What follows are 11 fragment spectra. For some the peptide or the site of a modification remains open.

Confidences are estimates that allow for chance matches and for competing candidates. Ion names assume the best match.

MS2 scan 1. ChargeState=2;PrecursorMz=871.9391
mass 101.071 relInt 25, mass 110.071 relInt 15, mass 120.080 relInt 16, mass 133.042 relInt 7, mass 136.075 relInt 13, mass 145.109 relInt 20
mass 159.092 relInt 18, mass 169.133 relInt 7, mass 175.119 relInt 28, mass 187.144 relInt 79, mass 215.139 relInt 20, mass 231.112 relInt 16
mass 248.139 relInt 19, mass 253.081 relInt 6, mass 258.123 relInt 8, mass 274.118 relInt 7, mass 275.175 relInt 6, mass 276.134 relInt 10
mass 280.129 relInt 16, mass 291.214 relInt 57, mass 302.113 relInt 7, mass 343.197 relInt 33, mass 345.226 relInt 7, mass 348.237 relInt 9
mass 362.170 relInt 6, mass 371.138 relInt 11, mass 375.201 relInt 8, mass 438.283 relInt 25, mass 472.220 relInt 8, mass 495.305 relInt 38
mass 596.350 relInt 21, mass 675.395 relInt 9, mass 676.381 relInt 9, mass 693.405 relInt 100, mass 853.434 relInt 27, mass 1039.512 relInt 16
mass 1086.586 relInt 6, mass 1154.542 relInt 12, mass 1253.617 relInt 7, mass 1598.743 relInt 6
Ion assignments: 101.071 [imm(Q)]; 120.080 [imm(F)]; 133.042 [imm(C(cam))]; 145.109 [cleaved tag]; 159.092 [imm(W)]; 187.144 [a2]; 215.139 [b2]; 248.139 [internal-QF-CO]; 274.118 [internal-DW-CO]; 276.134 [internal-QF]; 291.214 [y1]; 302.113 [internal-DW]; 343.197 [b3]; 362.170 [internal-FVD]; 375.201 [internal-QFV]; 438.283 [y2]; 495.305 [y3]; 596.350 [y4]; 675.395 [y5-H2O]; 676.381 [y5-NH3]; 693.405 [y5]; 853.434 [y6]; 1039.512 [y7]; 1154.542 [y8]; 1253.617 [y9]
Sequence: TIQFVDWC[Carbamidomethyl]PTGFK[iTRAQ4plex]
Est. probability: 99%
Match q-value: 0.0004

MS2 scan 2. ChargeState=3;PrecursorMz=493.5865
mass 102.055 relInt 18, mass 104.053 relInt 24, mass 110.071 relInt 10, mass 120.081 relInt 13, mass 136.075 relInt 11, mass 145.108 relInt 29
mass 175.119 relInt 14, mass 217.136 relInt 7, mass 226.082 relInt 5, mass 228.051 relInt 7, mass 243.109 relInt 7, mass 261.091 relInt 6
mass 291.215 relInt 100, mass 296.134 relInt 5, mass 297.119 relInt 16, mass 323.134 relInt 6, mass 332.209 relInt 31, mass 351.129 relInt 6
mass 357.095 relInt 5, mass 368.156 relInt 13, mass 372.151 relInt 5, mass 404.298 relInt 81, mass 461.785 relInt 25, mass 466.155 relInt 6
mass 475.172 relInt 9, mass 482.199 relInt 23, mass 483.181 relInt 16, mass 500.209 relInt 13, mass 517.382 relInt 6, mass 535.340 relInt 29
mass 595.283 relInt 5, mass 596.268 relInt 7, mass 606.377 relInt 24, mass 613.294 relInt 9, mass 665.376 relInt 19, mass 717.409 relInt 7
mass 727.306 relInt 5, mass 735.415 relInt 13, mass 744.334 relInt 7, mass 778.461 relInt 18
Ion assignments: 102.055 [imm(E)]; 104.053 [imm(M)]; 145.108 [cleaved tag]; 226.082 [b2-NH3]; 243.109 [b2]; 261.091 [internal-ME]; 291.215 [y1]; 296.134 [b3-H2O]; 297.119 [b3-NH3]; 368.156 [b4-NH3]; 372.151 [internal-NAAD]; 404.298 [y2]; 482.199 [b5-H2O]; 483.181 [b5-NH3]; 500.209 [b5]; 535.340 [y3]; 595.283 [b6-H2O]; 596.268 [b6-NH3]; 606.377 [y4]; 613.294 [b6]; 717.409 [y5-H2O]; 727.306 [b7-NH3]; 735.415 [y5]; 744.334 [b7]
Sequence: QNAADIMEAMLK[iTRAQ4plex]
Est. probability: 99%
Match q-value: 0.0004

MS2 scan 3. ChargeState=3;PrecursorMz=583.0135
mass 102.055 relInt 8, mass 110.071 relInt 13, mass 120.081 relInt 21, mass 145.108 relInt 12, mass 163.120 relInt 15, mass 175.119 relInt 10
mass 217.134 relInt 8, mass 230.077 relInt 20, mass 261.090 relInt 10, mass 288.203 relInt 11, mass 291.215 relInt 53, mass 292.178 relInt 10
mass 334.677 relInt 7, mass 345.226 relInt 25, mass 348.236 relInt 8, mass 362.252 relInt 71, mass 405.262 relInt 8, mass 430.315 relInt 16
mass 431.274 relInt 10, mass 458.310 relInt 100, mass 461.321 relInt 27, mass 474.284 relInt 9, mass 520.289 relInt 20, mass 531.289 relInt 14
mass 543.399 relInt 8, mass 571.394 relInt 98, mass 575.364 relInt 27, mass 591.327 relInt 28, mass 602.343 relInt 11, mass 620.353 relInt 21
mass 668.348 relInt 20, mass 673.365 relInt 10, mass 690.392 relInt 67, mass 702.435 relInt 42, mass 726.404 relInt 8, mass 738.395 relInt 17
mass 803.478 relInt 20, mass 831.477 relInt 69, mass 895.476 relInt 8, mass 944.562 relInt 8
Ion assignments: 102.055 [imm(E)]; 145.108 [cleaved tag]; 230.077 [internal-N[Deamidated]N]; 261.090 [internal-ME]; 291.215 [y1]; 345.226 [b2]; 362.252 [y2]; 430.315 [a3]; 458.310 [b3]; 461.321 [y3]; 543.399 [a4]; 571.394 [b4]; 575.364 [y4]; 673.365 [y5-NH3]; 690.392 [y5]; 702.435 [b5]; 803.478 [y6]; 831.477 [b6]; 944.562 [b7]
Sequence: [iTRAQ4plex]-TVLIMELIN[Deamidated]NVAK[iTRAQ4plex]
Est. probability: 95%
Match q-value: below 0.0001

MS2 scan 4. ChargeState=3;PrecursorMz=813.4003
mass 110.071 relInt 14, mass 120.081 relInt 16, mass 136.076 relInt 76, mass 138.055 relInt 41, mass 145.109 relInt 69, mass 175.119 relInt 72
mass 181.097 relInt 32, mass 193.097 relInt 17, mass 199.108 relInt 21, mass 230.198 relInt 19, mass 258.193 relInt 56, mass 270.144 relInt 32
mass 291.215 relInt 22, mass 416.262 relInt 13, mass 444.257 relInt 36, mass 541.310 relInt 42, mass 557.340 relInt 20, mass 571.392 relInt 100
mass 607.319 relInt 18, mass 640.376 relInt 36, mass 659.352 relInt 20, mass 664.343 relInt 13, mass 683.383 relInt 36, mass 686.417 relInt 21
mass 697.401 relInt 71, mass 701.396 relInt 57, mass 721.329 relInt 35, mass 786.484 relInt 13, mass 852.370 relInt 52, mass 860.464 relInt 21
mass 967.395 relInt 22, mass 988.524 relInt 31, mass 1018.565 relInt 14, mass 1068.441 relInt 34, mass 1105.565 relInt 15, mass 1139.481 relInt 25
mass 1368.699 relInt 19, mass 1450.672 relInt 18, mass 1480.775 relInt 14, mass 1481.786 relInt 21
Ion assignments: 136.076 [imm(Y)]; 145.109 [cleaved tag]; 175.119 [y1]; 181.097 [internal-PT-H2O]; 199.108 [internal-PT]; 230.198 [a1]; 258.193 [b1]; 541.310 [b4]; 640.376 [b5]; 697.401 [b6]; 721.329 [y6]; 852.370 [y7]; 860.464 [b7]; 967.395 [y8]; 988.524 [b8]; 1068.441 [y9]; 1139.481 [y10]; 1450.672 [y13]
Sequence: [iTRAQ4plex]-IPS[Formyl]AVGYQPTLATDMGTMQER
Est. probability: 85%
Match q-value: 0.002

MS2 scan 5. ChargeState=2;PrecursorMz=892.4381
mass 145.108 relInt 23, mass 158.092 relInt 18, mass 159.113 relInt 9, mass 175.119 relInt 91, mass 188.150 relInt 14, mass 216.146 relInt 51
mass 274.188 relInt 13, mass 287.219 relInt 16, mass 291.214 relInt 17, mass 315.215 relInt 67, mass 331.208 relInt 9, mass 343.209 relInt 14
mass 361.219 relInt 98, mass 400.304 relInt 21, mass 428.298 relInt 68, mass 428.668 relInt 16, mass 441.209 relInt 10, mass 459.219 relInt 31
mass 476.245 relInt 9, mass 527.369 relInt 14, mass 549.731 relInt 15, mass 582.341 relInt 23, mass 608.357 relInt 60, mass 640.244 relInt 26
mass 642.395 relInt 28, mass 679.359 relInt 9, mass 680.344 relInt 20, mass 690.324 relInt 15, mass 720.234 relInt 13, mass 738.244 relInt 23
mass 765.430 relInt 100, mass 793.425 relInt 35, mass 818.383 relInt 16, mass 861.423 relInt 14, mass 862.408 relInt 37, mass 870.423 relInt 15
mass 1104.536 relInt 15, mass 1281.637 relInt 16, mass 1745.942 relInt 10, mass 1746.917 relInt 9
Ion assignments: 145.108 [cleaved tag]; 158.092 [y1-NH3]; 175.119 [y1]; 188.150 [a1]; 216.146 [b1]; 274.188 [y2]; 287.219 [a2]; 315.215 [b2]; 343.209 [y3-H2O]; 361.219 [y3]; 400.304 [a3]; 428.298 [b3]; 459.219 [y4-NH3]; 476.245 [y4]; 527.369 [b4]; 680.344 [b5]; 690.324 [y6-H2O]; 765.430 [a6]; 793.425 [b6]; 862.408 [y8]; 1104.536 [y10]
Sequence: [iTRAQ4plex]-AVLVDLEPGTMDSVR + a calcium ion in place of two protons (+37.947 Da) (site open)
Est. probability: 90%

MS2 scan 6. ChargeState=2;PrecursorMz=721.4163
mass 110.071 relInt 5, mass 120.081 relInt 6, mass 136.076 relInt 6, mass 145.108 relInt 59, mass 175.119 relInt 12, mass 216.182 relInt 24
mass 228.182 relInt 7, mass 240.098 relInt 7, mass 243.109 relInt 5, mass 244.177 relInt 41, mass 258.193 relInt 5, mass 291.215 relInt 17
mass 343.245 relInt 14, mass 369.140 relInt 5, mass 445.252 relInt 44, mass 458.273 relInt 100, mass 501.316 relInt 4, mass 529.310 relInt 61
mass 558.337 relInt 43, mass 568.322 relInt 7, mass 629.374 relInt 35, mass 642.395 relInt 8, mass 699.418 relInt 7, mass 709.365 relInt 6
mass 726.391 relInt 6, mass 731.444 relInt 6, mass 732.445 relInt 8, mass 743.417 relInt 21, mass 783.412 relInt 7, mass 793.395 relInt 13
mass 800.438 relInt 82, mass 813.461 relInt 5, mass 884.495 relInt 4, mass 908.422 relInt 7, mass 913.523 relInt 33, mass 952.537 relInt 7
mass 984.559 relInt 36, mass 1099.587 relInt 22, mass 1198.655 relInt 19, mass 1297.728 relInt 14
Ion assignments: 145.108 [cleaved tag]; 216.182 [a1]; 243.109 [internal-GNA]; 244.177 [b1]; 291.215 [y1]; 343.245 [b2]; 445.252 [y3]; 458.273 [b3]; 501.316 [a4]; 529.310 [b4]; 558.337 [y4]; 629.374 [y5]; 642.395 [b5]; 699.418 [b6]; 726.391 [y6-NH3]; 743.417 [y6]; 783.412 [y7-NH3]; 800.438 [y7]; 813.461 [b7]; 884.495 [b8]; 913.523 [y8]; 984.559 [y9]; 1099.587 [y10]; 1198.655 [y11]
Sequence: [iTRAQ4plex]-VVDALGNAID[Dehydrated]GK[iTRAQ4plex]
Est. probability: 90%
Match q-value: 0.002

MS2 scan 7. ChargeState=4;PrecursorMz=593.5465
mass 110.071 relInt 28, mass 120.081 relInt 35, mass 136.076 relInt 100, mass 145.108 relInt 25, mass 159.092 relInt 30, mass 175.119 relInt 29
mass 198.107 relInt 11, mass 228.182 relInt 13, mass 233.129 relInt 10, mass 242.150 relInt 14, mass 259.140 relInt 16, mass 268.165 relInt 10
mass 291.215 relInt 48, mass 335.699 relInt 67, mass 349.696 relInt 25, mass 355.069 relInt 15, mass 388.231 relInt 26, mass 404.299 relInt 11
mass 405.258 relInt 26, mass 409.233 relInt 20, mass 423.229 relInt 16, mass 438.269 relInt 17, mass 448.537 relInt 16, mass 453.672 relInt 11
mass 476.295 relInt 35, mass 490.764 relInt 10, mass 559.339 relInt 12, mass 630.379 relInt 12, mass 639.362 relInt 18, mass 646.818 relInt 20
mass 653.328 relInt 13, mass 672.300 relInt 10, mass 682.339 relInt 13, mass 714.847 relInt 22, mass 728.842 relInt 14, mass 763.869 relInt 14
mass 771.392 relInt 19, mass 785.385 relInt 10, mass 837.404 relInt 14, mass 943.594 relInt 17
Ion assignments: 110.071 [imm(H)]; 120.081 [imm(F)]; 136.076 [imm(Y)]; 145.108 [cleaved tag]; 268.165 [b3(2+)]; 291.215 [y1]; 349.696 [b4(2+)]; 388.231 [y2-NH3]; 405.258 [y2]; 423.229 [b5(2+)]; 438.269 [b2]; 448.537 [b9(3+)]; 476.295 [y3]; 639.362 [y4]; 646.818 [y9(2+)]; 672.300 [b9(2+)]; 682.339 [y10(2+)]; 728.842 [b10(2+)]; 763.869 [y11(2+)]; 785.385 [b11(2+)]; 837.404 [y12(2+)]
Sequence: [iTRAQ4plex]-RHPYFYAPELLYYANK[iTRAQ4plex] + a calcium ion in place of two protons (+37.947 Da) (site open)
Est. probability: 90%

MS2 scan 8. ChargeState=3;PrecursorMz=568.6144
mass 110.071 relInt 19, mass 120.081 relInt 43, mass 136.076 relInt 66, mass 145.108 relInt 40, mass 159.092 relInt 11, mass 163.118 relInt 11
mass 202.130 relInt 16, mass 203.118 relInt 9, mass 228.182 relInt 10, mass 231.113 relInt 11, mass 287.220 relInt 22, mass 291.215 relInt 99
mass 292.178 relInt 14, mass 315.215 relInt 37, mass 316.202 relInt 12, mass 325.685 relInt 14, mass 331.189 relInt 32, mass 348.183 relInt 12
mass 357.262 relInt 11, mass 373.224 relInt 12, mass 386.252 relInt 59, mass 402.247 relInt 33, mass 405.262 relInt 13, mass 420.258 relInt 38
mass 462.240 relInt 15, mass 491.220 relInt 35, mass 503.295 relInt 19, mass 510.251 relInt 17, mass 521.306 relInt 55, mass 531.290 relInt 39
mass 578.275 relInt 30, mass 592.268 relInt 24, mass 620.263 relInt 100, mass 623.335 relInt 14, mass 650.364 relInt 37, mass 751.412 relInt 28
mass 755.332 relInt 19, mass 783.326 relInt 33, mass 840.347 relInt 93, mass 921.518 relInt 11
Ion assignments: 120.081 [imm(F)]; 136.076 [imm(Y)]; 145.108 [cleaved tag]; 159.092 [imm(W)]; 203.118 [internal-FT[Dehydrated]-CO]; 231.113 [internal-FT[Dehydrated]]; 291.215 [y1]; 325.685 [y4(2+)]; 331.189 [b1]; 402.247 [y2-H2O]; 420.258 [y2]; 491.220 [b2]; 503.295 [y3]; 592.268 [a3]; 620.263 [b3]; 650.364 [y4]; 751.412 [y5]; 755.332 [a4]; 783.326 [b4]; 840.347 [b5]; 921.518 [y7]
Sequence: [iTRAQ4plex]-WC[Carbamidomethyl]EYGLTFT[Dehydrated]EK[iTRAQ4plex]
Est. probability: 70%
Runners-up: [iTRAQ4plex]-WC[Carbamidomethyl]EYGLT[Dehydrated]FTEK[iTRAQ4plex], probability 5%

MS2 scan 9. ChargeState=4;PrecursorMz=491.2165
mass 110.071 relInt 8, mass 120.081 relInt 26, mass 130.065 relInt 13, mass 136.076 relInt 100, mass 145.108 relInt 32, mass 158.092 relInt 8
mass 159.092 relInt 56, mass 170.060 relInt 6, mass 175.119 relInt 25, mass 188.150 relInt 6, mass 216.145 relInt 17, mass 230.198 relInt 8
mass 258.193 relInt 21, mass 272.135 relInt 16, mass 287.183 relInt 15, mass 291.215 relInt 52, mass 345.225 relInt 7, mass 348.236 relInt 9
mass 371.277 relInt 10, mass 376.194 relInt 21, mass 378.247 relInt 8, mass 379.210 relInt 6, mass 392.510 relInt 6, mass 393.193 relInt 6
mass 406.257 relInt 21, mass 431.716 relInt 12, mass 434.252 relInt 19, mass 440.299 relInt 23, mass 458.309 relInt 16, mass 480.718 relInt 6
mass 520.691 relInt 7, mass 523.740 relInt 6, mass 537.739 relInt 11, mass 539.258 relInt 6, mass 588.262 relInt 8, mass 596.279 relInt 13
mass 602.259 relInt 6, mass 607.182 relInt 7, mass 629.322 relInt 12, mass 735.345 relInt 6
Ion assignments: 136.076 [imm(Y)]; 145.108 [cleaved tag]; 158.092 [y1-NH3]; 159.092 [imm(W)]; 175.119 [y1]; 230.198 [a1]; 258.193 [b1]; 272.135 [y2-NH3]; 371.277 [b2]; 376.194 [y3]; 440.299 [b3-H2O]; 458.309 [b3]; 520.691 [y8(2+)]; 539.258 [y4]; 596.279 [y5]
Sequence: [iTRAQ4plex]-LISWYDNEYGYSNR plus a calcium ion in place of two protons (+37.947 Da), site not determined
Est. probability: 90%

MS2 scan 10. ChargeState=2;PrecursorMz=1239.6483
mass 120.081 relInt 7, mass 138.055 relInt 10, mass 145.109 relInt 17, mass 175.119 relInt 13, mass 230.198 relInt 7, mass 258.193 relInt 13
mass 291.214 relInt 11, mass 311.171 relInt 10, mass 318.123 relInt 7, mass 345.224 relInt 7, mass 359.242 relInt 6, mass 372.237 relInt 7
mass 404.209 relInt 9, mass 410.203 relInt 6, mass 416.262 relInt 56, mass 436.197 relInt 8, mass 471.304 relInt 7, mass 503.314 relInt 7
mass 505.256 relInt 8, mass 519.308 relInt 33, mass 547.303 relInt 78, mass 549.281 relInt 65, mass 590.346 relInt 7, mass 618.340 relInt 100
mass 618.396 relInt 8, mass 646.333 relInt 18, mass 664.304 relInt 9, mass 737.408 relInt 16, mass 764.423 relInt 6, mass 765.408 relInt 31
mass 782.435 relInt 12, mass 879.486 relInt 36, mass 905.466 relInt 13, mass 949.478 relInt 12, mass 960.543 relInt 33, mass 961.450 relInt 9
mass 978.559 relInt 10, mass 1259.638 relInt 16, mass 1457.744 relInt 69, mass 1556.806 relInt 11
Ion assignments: 120.081 [imm(F)]; 145.109 [cleaved tag]; 175.119 [y1]; 230.198 [a1]; 258.193 [b1]; 311.171 [internal-PNV]; 318.123 [y2-NH3]; 359.242 [b2]; 410.203 [internal-PTPN]; 416.262 [b3]; 436.197 [y3]; 519.308 [a4]; 547.303 [b4]; 549.281 [y4]; 590.346 [a5]; 618.340 [b5]; 664.304 [y5]; 737.408 [a6]; 765.408 [b6]; 949.478 [y8]; 1259.638 [y11]; 1457.744 [y13]; 1556.806 [y14]
Sequence: [iTRAQ4plex]-LTGMAFRVPTPNVSVVDLTC[Carbamidomethyl]R isolated at M+1
Est. probability: 90%
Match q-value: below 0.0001

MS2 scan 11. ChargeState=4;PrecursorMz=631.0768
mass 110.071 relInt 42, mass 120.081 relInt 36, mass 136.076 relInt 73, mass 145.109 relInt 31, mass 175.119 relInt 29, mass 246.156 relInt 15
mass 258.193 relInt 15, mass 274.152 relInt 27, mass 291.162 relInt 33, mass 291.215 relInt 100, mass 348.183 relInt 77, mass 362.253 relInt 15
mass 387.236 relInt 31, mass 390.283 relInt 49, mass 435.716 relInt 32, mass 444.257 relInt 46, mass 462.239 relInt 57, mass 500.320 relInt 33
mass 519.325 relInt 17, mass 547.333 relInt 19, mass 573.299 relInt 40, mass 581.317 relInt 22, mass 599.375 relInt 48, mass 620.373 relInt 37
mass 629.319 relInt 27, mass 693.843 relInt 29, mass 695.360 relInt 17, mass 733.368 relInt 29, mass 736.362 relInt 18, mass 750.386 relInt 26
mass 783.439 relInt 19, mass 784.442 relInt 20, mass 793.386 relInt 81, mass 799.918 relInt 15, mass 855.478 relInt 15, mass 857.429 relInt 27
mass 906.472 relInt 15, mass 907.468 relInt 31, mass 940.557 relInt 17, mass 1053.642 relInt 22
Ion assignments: 110.071 [imm(H)]; 120.081 [imm(F)]; 145.109 [cleaved tag]; 258.193 [b1]; 291.162 [b4(2+)]; 291.215 [y1]; 348.183 [b5(2+)]; 362.253 [y2]; 444.257 [b3]; 462.239 [b7(2+)]; 547.333 [y4]; 581.317 [b4]; 629.319 [y10(2+)]; 693.843 [y11(2+)]; 695.360 [b5]; 736.362 [y18(3+)]; 750.386 [y12(2+)]; 799.918 [y13(2+)]; 857.429 [y14(2+)]
Sequence: [iTRAQ4plex]-LGEHNIDVLEGNEQFINAAK[iTRAQ4plex] and a sodium ion in place of a proton (+21.982 Da), position not fixed by the fragments
Est. probability: 90%

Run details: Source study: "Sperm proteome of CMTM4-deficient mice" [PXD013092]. The sample under study is from Mus musculus. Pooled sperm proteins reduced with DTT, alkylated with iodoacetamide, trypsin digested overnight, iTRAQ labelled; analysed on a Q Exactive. Conditions of this sample: material: sperm; itraq mix: Cmtm4 knockout and wild type. Enzyme: trypsin. Instrument for these spectra: Q Exactive.